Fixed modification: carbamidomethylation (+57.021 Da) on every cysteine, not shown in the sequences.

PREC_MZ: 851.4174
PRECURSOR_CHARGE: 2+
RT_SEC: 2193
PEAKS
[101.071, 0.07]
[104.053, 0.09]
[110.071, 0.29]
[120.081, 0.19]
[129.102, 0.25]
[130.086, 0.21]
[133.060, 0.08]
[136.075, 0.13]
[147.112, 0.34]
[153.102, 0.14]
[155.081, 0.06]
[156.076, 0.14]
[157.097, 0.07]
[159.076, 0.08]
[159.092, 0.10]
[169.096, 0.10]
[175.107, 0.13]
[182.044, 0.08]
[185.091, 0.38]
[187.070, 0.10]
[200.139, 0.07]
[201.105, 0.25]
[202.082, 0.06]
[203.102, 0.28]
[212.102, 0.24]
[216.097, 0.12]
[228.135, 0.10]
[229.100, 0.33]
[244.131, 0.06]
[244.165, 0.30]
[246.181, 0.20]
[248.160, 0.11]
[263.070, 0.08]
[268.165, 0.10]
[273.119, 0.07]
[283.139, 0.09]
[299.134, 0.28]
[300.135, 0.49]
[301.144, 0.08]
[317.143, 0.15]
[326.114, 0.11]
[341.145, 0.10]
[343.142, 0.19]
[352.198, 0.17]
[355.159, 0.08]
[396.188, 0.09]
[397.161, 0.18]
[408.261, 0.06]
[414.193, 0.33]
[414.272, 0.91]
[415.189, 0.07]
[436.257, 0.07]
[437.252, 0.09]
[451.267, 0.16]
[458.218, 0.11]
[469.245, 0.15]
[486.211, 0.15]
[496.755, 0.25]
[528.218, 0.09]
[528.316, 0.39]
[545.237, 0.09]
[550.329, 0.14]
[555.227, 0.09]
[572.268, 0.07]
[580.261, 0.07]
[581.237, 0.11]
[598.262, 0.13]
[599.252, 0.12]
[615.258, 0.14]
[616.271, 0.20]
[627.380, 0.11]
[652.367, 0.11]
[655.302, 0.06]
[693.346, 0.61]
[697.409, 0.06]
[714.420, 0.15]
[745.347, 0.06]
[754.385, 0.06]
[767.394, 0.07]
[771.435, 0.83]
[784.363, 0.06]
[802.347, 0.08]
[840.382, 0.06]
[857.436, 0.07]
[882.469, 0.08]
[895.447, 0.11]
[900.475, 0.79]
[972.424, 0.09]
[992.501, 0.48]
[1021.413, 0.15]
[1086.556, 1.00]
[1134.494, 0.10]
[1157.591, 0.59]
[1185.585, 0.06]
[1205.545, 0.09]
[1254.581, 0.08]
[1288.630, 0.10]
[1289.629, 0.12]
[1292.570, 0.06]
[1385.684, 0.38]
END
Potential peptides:
1) TTNPMAWEGSVNPAVK, 99%
PTMs: none | Chemical formula: C74H116N20O24S | Mass error: +0.6 ppm | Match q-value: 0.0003 | Protein: 3-ketoacyl-CoA thiolase 2, peroxisomal (PED1, Q56WD9) | Species: Arabidopsis thaliana | Termini: one end was not made by the enzyme
Identified fragments: immonium M at 104.053 | y1-18 at 129.102 | y1-17 at 130.086 | y1 at 147.112 | internal-EG-28 at 159.076 | immonium W at 159.092 | internal-PA at 169.096 | a2 at 175.107 | b2-18 at 185.091 | internal-EG at 187.070 | internal-PM-28 at 201.105 | b2 at 203.102 | internal-NP at 212.102 | internal-TN at 216.097 | internal-PM at 229.100 | internal-GSV at 244.131 | y2 at 246.181 | internal-PAV at 268.165 | internal-NPA at 283.139 | b3-18 at 299.134 | internal-PMA at 300.135 | b3 at 317.143 | internal-NPM at 343.142 | b4-18 at 396.188 | b4 at 414.193 | y4 at 414.272 | y5 at 528.316 | b5 at 545.237 | b6-18 at 598.262 | b6-17 at 599.252 | internal-PMAWE at 615.258 | b6 at 616.271 | y6 at 627.380 | y13^2+ at 693.346 | y8 at 771.435 | b7 at 802.347 | y9-18 at 882.469 | y9 at 900.475 | y10 at 1086.556 | y11 at 1157.591 | y12 at 1288.630 | y12 13C at 1289.629 | y13 at 1385.684

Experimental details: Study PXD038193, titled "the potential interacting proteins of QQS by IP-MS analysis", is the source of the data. Sample from Arabidopsis thaliana. Experimental condition: material: anthers; time: flower stage 12-15; genotype: wild type; extract: anti-FLAG immunoprecipitation. Protein cleavage by trypsin. Setup: LTQ, HCD.